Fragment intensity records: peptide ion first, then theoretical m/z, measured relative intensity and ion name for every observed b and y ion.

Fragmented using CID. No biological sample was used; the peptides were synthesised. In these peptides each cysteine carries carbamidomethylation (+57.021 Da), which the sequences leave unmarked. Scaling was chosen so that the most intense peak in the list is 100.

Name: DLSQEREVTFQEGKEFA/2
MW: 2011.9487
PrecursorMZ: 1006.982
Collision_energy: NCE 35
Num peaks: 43
316.150 1 b(3)
366.166 1 y(3)
444.209 4 b(4)
478.230 1 y(8)^2
479.235 1 b(8)^2
494.261 4 y(4)
529.759 1 b(9)^2
551.282 12 y(5)
573.251 7 b(5)
578.288 1 y(10)^2
603.293 1 b(10)^2
642.809 1 y(11)^2
667.323 1 b(11)^2
680.325 7 y(6)
720.859 5 y(12)^2
729.353 8 b(6)
731.844 2 b(12)^2
760.355 1 b(13)^2
785.381 2 y(13)^2
808.384 6 y(7)
824.402 3 b(14)^2
849.410 4 y(14)^2
858.395 13 b(7)
888.924 100 b(15)^2
892.926 13 y(15)^2
949.468 47 y(16)^2
955.452 14 y(8)
957.464 52 b(8)
962.458 51 b(16)^2
1056.500 20 y(9)
1058.511 30 b(9)
1155.568 4 y(10)
1205.580 50 b(10)
1284.611 2 y(11)
1333.638 46 b(11)
1440.712 5 y(12)
1462.681 45 b(12)
1519.702 18 b(13)
1569.754 1 y(13)
1647.797 6 b(14)
1697.813 1 y(14)
1776.840 1 b(15)
1784.845 1 y(15)

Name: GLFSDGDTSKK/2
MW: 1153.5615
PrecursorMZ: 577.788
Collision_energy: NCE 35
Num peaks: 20
171.113 2 b(2)
275.208 1 y(2)
318.172 10 y(6)^2
318.181 10 b(3)
362.240 3 y(3)
375.685 6 y(7)^2
405.213 7 b(4)
419.201 8 y(8)^2
463.287 15 y(4)
492.735 100 y(9)^2
520.240 16 b(5)
549.277 10 y(10)^2
635.336 51 y(6)
692.289 9 b(7)
750.363 41 y(7)
793.336 1 b(8)
837.395 56 y(8)
880.368 2 b(9)
984.463 20 y(9)
1008.463 6 b(10)

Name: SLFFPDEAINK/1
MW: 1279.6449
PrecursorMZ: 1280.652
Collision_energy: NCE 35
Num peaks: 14
374.240 1 y(3)
445.277 15 y(4)
495.260 2 b(4)
574.320 30 y(5)
592.313 1 b(5)
689.346 9 y(6)
707.340 11 b(6)
786.399 100 y(7)
836.383 4 b(7)
907.420 14 b(8)
933.468 49 y(8)
1020.504 15 b(9)
1080.536 28 y(9)
1134.547 5 b(10)

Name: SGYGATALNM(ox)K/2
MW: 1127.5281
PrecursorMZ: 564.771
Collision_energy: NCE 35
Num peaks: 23
294.148 8 y(2)
296.660 1 y(5)^2
308.124 16 b(3)
347.184 8 y(6)^2
365.146 9 b(4)
382.702 1 y(7)^2
408.191 83 y(3)
411.213 1 y(8)^2
436.183 35 b(5)
492.745 62 y(9)^2
521.255 56 y(10)^2
521.275 56 y(4)
537.230 16 b(6)
592.312 51 y(5)
608.267 14 b(7)
693.360 100 y(6)
721.352 32 b(8)
764.397 27 y(7)
821.419 78 y(8)
835.394 5 b(9)
982.430 5 b(10)
984.482 3 y(9)
1041.503 1 y(10)

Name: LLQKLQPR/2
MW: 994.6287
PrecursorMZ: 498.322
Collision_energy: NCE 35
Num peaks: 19
175.119 11 y(1)
227.175 18 b(2)
242.168 4 b(4)^2
257.161 5 y(4)^2
272.172 51 y(2)
321.208 9 y(5)^2
355.234 28 b(3)
362.739 1 b(6)^2
385.238 40 y(6)^2
400.230 49 y(3)
441.780 55 y(7)^2
483.329 20 b(4)
513.314 100 y(4)
596.413 28 b(5)
641.409 88 y(5)
724.472 24 b(6)
769.468 78 y(6)
821.524 3 b(7)
882.552 2 y(7)

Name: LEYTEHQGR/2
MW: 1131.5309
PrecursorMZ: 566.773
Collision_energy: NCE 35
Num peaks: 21
175.119 1 y(1)
232.140 5 y(2)
243.134 17 b(2)
249.133 2 y(4)^2
313.654 1 y(5)^2
360.199 15 y(3)
364.178 4 y(6)^2
406.197 5 b(3)
445.709 100 y(7)^2
451.206 1 b(7)^2
497.258 32 y(4)
507.245 3 b(4)
510.231 19 y(8)^2
626.300 20 y(5)
636.288 3 b(5)
727.348 33 y(6)
773.346 8 b(6)
890.411 39 y(7)
901.405 6 b(7)
958.427 2 b(8)
1019.454 2 y(8)

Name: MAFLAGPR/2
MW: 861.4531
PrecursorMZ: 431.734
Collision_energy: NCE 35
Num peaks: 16
175.119 18 y(1)
203.085 33 b(2)
257.161 1 y(5)^2
272.172 5 y(2)
329.193 81 y(3)
330.695 23 y(6)^2
350.153 41 b(3)
366.214 1 y(7)^2
400.230 81 y(4)
463.237 30 b(4)
513.314 36 y(5)
534.274 58 b(5)
591.296 5 b(6)
660.383 100 y(6)
688.349 1 b(7)
731.420 22 y(7)

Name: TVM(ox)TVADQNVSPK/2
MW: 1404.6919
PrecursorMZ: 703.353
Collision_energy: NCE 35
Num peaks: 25
201.123 1 b(2)
244.166 7 y(2)
331.198 27 y(3)
348.159 3 b(3)
394.201 1 y(7)^2
430.266 2 y(4)
449.206 3 b(4)
479.254 1 y(9)^2
544.309 5 y(5)
548.275 19 b(5)
603.295 47 y(11)^2
619.312 7 b(6)
652.829 2 y(12)^2
672.367 8 y(6)
734.339 3 b(7)
787.394 18 y(7)
858.432 100 y(8)
862.398 3 b(8)
957.500 7 y(9)
976.440 2 b(9)
1058.548 16 y(10)
1075.509 39 b(10)
1162.541 14 b(11)
1205.583 4 y(11)
1259.594 1 b(12)

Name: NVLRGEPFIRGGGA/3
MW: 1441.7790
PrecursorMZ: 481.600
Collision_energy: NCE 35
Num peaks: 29
147.076 1 y(2)
204.098 1 y(3)
209.114 1 y(5)^2
214.119 6 b(2)
242.156 1 b(4)^2
261.119 1 y(4)
265.656 1 y(6)^2
327.203 2 b(3)
335.188 4 b(6)^2
339.190 1 y(7)^2
383.714 2 b(7)^2
387.716 30 y(8)^2
417.220 3 y(5)
457.248 11 b(8)^2
513.790 2 b(9)^2
530.305 7 y(6)
540.325 1 b(5)
558.799 2 y(11)^2
591.841 4 b(10)^2
615.341 100 y(12)^2
620.352 2 b(11)^2
648.862 1 b(12)^2
664.875 2 y(13)^2
669.368 17 b(6)
677.373 8 y(7)
766.421 1 b(7)
774.426 5 y(8)
913.489 1 b(8)
960.490 1 y(10)

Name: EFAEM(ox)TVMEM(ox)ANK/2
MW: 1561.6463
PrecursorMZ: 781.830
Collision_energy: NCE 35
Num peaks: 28
261.156 4 y(2)
277.118 6 b(2)
332.193 6 y(3)
348.155 8 b(3)
370.159 1 y(6)^2
470.217 1 y(8)^2
477.198 7 b(4)
479.228 18 y(4)
543.735 4 y(9)^2
608.256 48 y(10)^2
608.271 48 y(5)
624.233 7 b(5)
643.775 16 y(11)^2
717.309 18 y(12)^2
725.281 18 b(6)
739.311 100 y(6)
824.349 18 b(7)
838.380 24 y(7)
939.427 36 y(8)
955.390 16 b(8)
1084.433 7 b(9)
1086.463 26 y(9)
1215.505 10 y(10)
1231.468 5 b(10)
1286.542 13 y(11)
1302.505 6 b(11)
1416.548 8 b(12)
1433.611 1 y(12)

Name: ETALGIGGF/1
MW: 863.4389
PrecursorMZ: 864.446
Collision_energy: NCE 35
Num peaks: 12
280.129 9 y(3)
302.135 5 b(3)
393.213 16 y(4)
415.219 1 b(4)
450.235 38 y(5)
472.240 23 b(5)
563.319 41 y(6)
585.324 83 b(6)
634.356 38 y(7)
642.346 36 b(7)
699.367 100 b(8)
735.404 4 y(8)

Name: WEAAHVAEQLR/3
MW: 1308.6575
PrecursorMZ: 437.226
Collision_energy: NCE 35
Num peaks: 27
144.605 1 y(2)^2
175.119 4 y(1)
208.634 1 y(3)^2
273.156 1 y(4)^2
288.203 13 y(2)
298.135 5 b(5)^2
308.674 2 y(5)^2
316.129 30 b(2)
347.669 9 b(6)^2
358.208 28 y(6)^2
383.188 7 b(7)^2
387.166 3 b(3)
416.262 20 y(3)
447.709 1 b(8)^2
458.203 1 b(4)
545.304 40 y(4)
562.296 100 y(10)^2
568.280 3 b(10)^2
595.262 11 b(5)
616.341 85 y(5)
694.331 1 b(6)
715.410 22 y(6)
765.368 1 b(7)
852.469 1 y(7)
894.410 1 b(8)
923.506 1 y(8)
1022.469 1 b(9)

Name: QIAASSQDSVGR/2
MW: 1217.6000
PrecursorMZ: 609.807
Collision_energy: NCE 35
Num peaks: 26
175.119 1 y(1)
232.140 23 y(2)
242.150 12 b(2)
313.187 8 b(3)
331.167 9 y(6)^2
331.209 9 y(3)
374.683 1 y(7)^2
384.224 7 b(4)
418.199 25 y(8)^2
418.241 25 y(4)
471.256 7 b(5)
489.236 25 y(10)^2
533.268 23 y(5)
545.778 2 y(11)^2
558.288 2 b(6)
661.326 20 y(6)
686.347 3 b(7)
748.358 54 y(7)
801.374 5 b(8)
835.390 100 y(8)
888.406 3 b(9)
906.428 30 y(9)
977.465 65 y(10)
987.474 6 b(10)
1044.496 2 b(11)
1090.549 1 y(11)